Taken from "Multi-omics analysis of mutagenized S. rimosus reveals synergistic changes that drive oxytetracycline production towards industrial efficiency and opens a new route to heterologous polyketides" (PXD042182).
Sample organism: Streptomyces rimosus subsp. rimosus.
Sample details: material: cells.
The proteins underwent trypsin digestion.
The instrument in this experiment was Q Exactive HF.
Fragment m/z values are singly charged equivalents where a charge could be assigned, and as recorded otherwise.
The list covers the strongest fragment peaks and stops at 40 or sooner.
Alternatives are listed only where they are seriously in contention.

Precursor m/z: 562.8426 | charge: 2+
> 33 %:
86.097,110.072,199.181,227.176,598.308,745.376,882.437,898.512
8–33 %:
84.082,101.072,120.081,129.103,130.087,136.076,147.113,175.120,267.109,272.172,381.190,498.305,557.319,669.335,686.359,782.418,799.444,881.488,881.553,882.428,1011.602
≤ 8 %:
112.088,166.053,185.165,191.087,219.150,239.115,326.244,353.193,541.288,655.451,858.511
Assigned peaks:
mz,ion
86.10,immonium L/I
112.09,immonium R-NH3
175.12,y1
199.18,a2
227.18,b2
272.17,y2
326.24,b3
557.32,y4
669.34,y5-NH3
686.36,y5
782.42,y6-NH3
799.44,y6
881.49,y7-NH3
898.51,y7
1011.60,y8
Interpretation: LLVIEERPR [almost certain, 99%]
Modifications: none; Calculated mass: 1123.6713 Da; Error: -0.6 ppm; Cleavages seen: 7 of 8; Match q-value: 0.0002; Protein: histidine kinase (barA1, A0ABY3YRU7); Species: Streptomyces rimosus; Observed mass: 1123.671 Da; Stretches of unproven order: E6-R7